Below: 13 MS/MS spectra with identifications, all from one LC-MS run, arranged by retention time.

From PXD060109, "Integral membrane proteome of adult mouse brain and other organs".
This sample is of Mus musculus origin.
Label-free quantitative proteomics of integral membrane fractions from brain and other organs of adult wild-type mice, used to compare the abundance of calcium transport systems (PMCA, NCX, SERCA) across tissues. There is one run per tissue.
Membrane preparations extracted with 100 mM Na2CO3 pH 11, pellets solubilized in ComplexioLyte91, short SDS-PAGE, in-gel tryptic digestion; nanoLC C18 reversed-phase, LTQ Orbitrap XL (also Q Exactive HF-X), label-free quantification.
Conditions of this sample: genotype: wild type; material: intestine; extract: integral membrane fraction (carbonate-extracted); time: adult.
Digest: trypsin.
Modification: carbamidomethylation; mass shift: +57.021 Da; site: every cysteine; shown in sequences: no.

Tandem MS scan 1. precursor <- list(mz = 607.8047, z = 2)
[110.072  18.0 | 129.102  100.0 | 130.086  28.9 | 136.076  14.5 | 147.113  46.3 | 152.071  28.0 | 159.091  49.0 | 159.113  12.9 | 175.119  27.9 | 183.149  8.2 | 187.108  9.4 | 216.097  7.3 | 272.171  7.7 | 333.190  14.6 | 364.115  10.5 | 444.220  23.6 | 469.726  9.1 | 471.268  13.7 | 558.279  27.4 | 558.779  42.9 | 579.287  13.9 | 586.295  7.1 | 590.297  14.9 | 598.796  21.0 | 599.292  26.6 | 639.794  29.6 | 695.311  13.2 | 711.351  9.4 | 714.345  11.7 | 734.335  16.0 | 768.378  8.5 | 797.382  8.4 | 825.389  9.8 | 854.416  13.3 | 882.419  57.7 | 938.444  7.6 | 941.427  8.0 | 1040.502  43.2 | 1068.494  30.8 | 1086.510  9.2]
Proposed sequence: RGGAGPGGTGGGWK
Estimated probability: 90%
Fragment annotation:
129.102 → y1-H2O
882.419 → b12
159.091 → immonium W
147.113 → y1
1040.502 → y13-H2O
1068.494 → b13
130.086 → y1-NH3
599.292 → parent-NH3^2
598.796 → parent-H2O^2
333.190 → y2
854.416 → a12
825.389 → b11
711.351 → b9
768.378 → b10
216.097 → GGT internal

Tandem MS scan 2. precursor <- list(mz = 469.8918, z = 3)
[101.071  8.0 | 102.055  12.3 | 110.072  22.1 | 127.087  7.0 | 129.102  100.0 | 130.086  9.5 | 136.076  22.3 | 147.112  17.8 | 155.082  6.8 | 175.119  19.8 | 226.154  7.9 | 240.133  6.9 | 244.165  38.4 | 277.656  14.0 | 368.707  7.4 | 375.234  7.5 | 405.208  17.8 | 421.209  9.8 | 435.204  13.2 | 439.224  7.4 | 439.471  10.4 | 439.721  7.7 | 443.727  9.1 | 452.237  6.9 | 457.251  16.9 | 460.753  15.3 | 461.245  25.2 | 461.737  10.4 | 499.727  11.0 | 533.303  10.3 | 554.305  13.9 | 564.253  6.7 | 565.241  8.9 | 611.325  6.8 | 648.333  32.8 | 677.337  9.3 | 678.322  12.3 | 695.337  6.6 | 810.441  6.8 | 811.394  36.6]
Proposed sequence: GPSPQDQSGPGGAPR
Estimated probability: 90%
Fragment annotation:
175.119 → y1
457.251 → y5
277.656 → y6^2
554.305 → y6
101.071 → immonium Q
127.087 → a2
155.082 → b2
611.325 → y7

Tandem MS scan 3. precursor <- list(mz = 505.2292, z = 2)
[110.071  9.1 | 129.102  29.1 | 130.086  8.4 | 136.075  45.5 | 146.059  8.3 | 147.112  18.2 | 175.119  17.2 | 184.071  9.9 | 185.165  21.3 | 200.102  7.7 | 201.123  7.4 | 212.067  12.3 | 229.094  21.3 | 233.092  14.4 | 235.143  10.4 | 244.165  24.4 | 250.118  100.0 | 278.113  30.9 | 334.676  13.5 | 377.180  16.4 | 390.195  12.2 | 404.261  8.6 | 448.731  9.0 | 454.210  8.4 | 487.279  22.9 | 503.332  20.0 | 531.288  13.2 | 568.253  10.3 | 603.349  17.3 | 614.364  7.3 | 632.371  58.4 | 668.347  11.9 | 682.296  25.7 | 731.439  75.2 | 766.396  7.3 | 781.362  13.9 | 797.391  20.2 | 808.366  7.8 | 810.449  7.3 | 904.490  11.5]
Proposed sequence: NNVNNCFK
Estimated probability: 90%
Fragment annotation:
129.102 → y1-H2O
682.296 → y5
229.094 → b2
147.112 → y1
781.362 → y6
212.067 → b2-NH3
568.253 → y4
130.086 → y1-NH3
454.210 → y3

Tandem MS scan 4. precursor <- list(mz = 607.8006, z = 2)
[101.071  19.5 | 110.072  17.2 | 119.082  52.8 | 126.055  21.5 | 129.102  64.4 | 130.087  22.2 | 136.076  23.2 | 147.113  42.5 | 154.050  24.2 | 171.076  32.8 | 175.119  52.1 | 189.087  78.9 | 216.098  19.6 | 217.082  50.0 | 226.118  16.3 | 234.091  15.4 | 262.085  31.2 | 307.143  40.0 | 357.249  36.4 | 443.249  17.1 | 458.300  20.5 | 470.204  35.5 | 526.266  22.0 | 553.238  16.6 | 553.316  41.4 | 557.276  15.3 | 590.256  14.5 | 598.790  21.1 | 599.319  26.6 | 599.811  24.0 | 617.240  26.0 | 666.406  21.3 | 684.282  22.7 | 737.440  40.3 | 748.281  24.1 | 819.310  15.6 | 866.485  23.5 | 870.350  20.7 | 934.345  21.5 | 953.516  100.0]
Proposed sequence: TCSEAIHQLR
Estimated probability: 99%
Fragment annotation:
953.516 → y8
175.119 → y1
553.316 → y4
737.440 → y6
262.085 → b2
866.485 → y7
666.406 → y5
598.790 → parent-H2O^2
101.071 → immonium Q
110.072 → immonium H
234.091 → a2
557.276 → y9^2
Another precursor seems to contribute: SENKNEGQDAMM(ox)YCK [z=3] - y1 147.113, b2 217.082, y2 307.143, y3 470.204, y4 617.240, y5 748.281, y7 934.345

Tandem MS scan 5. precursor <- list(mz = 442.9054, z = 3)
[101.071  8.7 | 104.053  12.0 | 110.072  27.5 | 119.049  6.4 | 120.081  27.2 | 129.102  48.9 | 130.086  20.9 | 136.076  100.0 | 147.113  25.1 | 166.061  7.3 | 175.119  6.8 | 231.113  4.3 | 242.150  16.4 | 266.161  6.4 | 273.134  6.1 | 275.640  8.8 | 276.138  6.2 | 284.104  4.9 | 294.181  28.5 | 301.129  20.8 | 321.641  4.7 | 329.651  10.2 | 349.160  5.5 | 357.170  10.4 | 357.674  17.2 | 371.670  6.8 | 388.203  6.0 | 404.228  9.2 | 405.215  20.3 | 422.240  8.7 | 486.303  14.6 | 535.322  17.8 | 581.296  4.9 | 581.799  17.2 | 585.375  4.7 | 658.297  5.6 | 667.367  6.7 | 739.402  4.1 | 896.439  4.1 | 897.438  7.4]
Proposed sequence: LQEENQVITPR
Estimated probability: 90%
Fragment annotation:
242.150 → b2
486.303 → y4
101.071 → immonium Q
175.119 → y1
585.375 → y5

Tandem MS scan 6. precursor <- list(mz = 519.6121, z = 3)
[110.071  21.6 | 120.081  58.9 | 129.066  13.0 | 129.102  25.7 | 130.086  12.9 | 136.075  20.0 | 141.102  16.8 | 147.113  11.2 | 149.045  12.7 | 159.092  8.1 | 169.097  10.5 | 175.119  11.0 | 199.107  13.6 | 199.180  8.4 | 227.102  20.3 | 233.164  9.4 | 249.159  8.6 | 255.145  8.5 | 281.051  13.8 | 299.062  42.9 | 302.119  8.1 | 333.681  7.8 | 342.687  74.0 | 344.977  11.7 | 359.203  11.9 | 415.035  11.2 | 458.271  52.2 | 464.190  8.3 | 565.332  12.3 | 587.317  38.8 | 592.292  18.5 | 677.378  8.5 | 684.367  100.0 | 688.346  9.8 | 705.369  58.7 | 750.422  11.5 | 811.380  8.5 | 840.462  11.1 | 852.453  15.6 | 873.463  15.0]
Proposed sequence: KNWYLPAPEVSPR
Estimated probability: 99%
Fragment annotation:
684.367 → y6
342.687 → y6^2
705.369 → b5
458.271 → y4
587.317 → y5
227.102 → PE internal
136.075 → immonium Y
592.292 → b4
141.102 → PA-CO internal
852.453 → y8
873.463 → b7
199.107 → PE-CO internal
359.203 → y3
175.119 → y1
169.097 → PA internal
688.346 → b5-NH3
255.145 → y2-NH3
677.378 → a5
464.190 → NWY internal
159.092 → immonium W
333.681 → y6-H2O^2

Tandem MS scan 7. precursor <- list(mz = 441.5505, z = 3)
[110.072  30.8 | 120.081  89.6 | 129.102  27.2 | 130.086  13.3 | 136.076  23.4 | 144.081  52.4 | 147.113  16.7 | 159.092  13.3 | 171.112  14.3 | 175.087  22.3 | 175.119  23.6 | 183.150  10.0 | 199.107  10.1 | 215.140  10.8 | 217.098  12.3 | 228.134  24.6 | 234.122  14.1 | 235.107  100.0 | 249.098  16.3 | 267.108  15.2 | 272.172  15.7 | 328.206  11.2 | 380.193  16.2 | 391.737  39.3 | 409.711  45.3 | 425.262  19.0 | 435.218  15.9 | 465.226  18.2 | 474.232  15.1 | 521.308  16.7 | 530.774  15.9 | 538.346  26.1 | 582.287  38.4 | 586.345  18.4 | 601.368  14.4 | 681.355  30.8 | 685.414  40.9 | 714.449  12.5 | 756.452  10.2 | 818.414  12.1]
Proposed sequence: DFIEHVFSNSK
Estimated probability: 99%
Fragment annotation:
235.107 → a2
120.081 → immonium F
409.711 → y7^2
582.287 → y5
110.072 → immonium H
681.355 → y6
129.102 → y1-H2O
465.226 → y8-H2O^2
147.113 → y1
249.098 → EH-H2O internal
380.193 → IEH internal
530.774 → y9^2
435.218 → y4
267.108 → EH internal
474.232 → y8^2
130.086 → y1-NH3
818.414 → y7

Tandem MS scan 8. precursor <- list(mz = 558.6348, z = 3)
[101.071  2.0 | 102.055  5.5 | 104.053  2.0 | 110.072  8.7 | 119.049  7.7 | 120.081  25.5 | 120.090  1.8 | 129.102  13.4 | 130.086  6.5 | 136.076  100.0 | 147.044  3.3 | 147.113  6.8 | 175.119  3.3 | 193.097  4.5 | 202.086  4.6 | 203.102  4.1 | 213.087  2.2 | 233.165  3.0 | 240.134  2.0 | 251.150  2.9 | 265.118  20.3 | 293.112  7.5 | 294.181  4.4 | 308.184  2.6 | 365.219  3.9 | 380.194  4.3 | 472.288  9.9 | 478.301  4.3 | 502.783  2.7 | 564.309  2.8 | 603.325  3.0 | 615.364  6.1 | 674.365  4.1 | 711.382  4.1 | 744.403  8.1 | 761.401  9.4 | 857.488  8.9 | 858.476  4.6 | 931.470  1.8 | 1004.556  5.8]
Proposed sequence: STQVALEALSAMPTVR
Estimated probability: 90%
Fragment annotation:
472.288 → y4
761.401 → y7
102.055 → immonium E
674.365 → y6
175.119 → y1
603.325 → y5
104.053 → immonium M
101.071 → immonium Q
Another precursor seems to contribute: YETEKNNGAGYFLEHLAFK [z=4] - y1 147.113, b2 293.112, y2 294.181, y3 365.219, y4 478.301, y5 615.364, y6 744.403, y7 857.488, y8 1004.556

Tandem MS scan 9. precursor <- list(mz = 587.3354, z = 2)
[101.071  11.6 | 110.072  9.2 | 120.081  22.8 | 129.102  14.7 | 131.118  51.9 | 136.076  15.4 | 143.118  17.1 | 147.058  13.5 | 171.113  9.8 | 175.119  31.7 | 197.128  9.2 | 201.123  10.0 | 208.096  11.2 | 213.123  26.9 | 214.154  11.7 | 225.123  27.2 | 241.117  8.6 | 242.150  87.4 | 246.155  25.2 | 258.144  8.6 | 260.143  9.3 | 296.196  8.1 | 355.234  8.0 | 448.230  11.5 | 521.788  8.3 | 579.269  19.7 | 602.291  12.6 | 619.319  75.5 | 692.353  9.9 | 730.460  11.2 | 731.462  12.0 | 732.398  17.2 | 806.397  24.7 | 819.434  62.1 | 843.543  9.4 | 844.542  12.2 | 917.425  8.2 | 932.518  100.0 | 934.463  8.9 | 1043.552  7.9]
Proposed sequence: LQLSLPFEAR
Estimated probability: 99%
Fragment annotation:
932.518 → y8
242.150 → b2
619.319 → y5
819.434 → y7
175.119 → y1
225.123 → b2-NH3
246.155 → y2
120.081 → immonium F
732.398 → y6
602.291 → y5-NH3
214.154 → a2
101.071 → immonium Q
201.123 → LS internal
521.788 → y9-H2O^2
355.234 → b3
1043.552 → y9-NH3

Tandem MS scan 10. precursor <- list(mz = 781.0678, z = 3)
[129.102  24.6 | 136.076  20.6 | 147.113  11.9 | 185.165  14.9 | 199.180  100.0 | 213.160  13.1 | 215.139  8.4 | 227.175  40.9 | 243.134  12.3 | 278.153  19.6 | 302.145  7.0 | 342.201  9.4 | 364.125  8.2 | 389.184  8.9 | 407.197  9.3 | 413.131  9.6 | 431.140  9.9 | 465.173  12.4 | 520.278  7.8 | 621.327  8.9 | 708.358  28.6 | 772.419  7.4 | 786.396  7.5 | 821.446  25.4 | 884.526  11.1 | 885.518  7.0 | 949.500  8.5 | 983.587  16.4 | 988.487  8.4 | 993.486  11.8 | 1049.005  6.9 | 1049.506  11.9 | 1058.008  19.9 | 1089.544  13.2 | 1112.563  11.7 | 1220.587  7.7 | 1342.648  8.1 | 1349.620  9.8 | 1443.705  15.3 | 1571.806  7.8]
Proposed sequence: LLEGEDIKTTEYQLSTLEMK
Estimated probability: 99%
Fragment annotation:
199.180 → a2
227.175 → b2
708.358 → y6
821.446 → y7
129.102 → y1-H2O
136.076 → immonium Y
1058.008 → y18^2
278.153 → y2
1443.705 → y12
243.134 → LE internal
147.113 → y1
1049.506 → y18-NH3^2
993.486 → y17^2
1112.563 → y9
431.140 → EGED internal
407.197 → y3
621.327 → y5
389.184 → y3-H2O
949.500 → y8
215.139 → TL internal
1342.648 → y11
1571.806 → y13
520.278 → y4
786.396 → y13^2
1049.005 → y18-H2O^2

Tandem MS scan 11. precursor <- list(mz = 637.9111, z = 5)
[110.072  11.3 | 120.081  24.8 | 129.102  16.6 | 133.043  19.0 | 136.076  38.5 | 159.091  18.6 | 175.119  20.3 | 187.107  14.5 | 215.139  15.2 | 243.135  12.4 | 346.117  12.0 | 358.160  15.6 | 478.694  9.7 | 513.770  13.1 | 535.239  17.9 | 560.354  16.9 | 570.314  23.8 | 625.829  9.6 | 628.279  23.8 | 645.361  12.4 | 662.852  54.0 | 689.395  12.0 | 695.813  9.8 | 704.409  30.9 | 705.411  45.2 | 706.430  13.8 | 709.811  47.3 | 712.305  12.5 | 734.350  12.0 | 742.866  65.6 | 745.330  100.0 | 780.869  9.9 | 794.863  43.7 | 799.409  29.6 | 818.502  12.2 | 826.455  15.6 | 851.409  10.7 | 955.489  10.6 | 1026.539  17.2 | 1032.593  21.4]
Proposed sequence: KGDESAACHLWYAVLCGQLAEHEGISKR
Estimated probability: 99%
Fragment annotation:
745.330 → b13^2
742.866 → y13^2
662.852 → y12^2
709.811 → b12^2
794.863 → b14^2
136.076 → immonium Y
799.409 → y14^2
628.279 → b11^2
570.314 → y10^2
175.119 → y1
133.043 → immonium C(cam)
159.091 → immonium W
535.239 → b10^2
1026.539 → y9
560.354 → y5
826.455 → y7
513.770 → y9^2
689.395 → y6
734.350 → y13-NH3^2
346.117 → CGQ internal
110.072 → immonium H
851.409 → b15^2
955.489 → y8
478.694 → b9^2
625.829 → y11-NH3^2

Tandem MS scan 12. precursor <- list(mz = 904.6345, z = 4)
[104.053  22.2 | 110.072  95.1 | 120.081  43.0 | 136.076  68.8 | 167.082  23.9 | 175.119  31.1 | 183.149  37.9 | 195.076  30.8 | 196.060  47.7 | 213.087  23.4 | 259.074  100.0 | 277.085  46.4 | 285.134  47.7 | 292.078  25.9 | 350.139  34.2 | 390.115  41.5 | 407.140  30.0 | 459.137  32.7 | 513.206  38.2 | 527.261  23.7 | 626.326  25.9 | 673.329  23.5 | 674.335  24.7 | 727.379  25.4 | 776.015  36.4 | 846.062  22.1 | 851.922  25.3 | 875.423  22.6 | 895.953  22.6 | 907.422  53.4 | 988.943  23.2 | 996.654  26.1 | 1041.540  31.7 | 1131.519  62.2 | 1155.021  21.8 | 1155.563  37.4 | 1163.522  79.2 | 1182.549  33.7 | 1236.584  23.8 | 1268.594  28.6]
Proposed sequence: EM(ox)MCFSDYPIPDHYPNYM(ox)HNSQVLEYFR
Estimated probability: 90%
Fragment annotation:
259.074 → b2-H2O
110.072 → immonium H
1163.522 → y18^2
136.076 → immonium Y
1131.519 → y18-CH4SO^2
907.422 → y14^2
277.085 → b2
120.081 → immonium F
390.115 → b3-H2O
513.206 → PDHY internal
776.015 → y18^3
1041.540 → y8
175.119 → y1
1268.594 → y20^2
292.078 → MC internal
727.379 → y5
1236.584 → y20-CH4SO^2
213.087 → b2-CH4SO
988.943 → y15^2
875.423 → y14-CH4SO^2
104.053 → immonium M
846.062 → y20^3
1155.021 → y18-NH3^2

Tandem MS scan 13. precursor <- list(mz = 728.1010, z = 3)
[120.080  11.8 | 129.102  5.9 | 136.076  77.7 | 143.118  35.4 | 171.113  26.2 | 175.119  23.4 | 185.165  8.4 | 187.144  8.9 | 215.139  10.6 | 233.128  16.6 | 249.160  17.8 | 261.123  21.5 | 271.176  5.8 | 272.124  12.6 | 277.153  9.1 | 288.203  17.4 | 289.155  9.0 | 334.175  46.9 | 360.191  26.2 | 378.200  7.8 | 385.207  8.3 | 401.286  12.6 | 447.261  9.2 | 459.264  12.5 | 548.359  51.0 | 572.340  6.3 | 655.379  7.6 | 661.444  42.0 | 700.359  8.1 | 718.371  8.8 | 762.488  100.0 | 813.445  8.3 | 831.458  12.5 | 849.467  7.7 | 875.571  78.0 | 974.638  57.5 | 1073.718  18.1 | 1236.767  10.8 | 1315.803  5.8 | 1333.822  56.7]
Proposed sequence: AVYITSTLPYVVLTIFLIR
Estimated probability: 99%
Fragment annotation:
762.488 → y6
875.571 → y7
136.076 → immonium Y
974.638 → y8
1333.822 → y11
548.359 → y4
334.175 → b3
661.444 → y5
143.118 → a2
171.113 → b2
360.191 → PYV internal
175.119 → y1
261.123 → PY internal
1073.718 → y9
249.160 → YI-CO internal
288.203 → y2
233.128 → PY-CO internal
401.286 → y3
831.458 → b8-H2O
120.080 → immonium F
1236.767 → y10
215.139 → IT internal
447.261 → b4
277.153 → YI internal
187.144 → IT-CO internal
718.371 → b7-H2O
378.200 → YIT internal
849.467 → b8
572.340 → PYVVL internal
1315.803 → y11-H2O
271.176 → y2-NH3